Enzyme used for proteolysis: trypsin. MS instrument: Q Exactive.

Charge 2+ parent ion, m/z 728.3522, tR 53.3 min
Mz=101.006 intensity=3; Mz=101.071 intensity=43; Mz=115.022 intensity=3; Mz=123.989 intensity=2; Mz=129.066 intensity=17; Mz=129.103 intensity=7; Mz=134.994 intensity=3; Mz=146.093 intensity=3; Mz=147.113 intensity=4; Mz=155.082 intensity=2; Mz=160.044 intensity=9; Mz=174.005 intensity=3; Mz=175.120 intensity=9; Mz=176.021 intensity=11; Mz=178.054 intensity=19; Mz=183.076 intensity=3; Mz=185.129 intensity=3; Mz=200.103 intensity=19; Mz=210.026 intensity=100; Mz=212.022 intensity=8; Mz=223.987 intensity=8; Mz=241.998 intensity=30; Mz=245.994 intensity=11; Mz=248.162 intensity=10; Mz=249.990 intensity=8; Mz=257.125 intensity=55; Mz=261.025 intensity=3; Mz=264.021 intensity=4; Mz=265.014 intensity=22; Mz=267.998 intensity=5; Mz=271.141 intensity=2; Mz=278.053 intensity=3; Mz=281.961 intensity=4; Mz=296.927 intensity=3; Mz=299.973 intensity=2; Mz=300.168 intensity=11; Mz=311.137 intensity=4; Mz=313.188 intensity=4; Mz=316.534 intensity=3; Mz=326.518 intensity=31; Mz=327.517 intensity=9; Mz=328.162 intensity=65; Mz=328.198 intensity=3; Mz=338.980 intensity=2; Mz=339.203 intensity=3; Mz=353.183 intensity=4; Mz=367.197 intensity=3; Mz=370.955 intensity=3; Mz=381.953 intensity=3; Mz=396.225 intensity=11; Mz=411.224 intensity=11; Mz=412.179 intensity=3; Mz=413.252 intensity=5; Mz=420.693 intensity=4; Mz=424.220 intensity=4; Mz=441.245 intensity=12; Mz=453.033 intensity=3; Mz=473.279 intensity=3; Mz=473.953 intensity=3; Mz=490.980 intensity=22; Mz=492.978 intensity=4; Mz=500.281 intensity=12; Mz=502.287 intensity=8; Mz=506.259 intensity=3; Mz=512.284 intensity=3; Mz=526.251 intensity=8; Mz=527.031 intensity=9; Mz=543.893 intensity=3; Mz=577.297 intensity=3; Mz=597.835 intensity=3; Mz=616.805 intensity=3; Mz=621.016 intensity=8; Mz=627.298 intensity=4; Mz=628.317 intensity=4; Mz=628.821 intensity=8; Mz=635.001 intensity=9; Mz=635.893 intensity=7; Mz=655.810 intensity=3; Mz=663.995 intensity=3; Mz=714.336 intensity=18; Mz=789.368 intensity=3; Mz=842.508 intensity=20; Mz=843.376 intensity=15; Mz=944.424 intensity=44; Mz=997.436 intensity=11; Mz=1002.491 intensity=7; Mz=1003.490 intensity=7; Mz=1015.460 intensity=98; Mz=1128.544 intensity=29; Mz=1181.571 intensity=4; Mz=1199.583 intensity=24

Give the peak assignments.
147.113 y1
248.162 y2
411.224 y3
526.251 y4
627.298 y5
714.336 y6
843.376 y7
944.424 y8
1015.460 y9
1128.544 y10
1199.583 y11
129.066 b2
257.125 b3
328.162 b4
441.245 b5
512.284 b6
129.103 y1-18
1181.571 y11-18
655.810 y12-17(2+)
311.137 b4-17
424.220 b5-17
101.071 a2
300.168 a4
413.252 a5
185.129 int. AI
200.103 int. AQ
271.141 int. AQA
313.188 int. QAI

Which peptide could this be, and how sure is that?
GAQAIATESTDYTK (almost certain, 99%)

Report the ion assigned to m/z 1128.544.
m/z 1128.544 is y10: the last 10 residues (IATESTDYTK), charge 1+.

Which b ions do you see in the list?
b2, b3, b4, b5 and b6.

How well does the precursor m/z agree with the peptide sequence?
+0.6 ppm, based on a calculated m/z of 728.3517.

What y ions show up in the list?
y1, y2, y3, y4, y5, y6, y7, y8, y9, y10 and y11.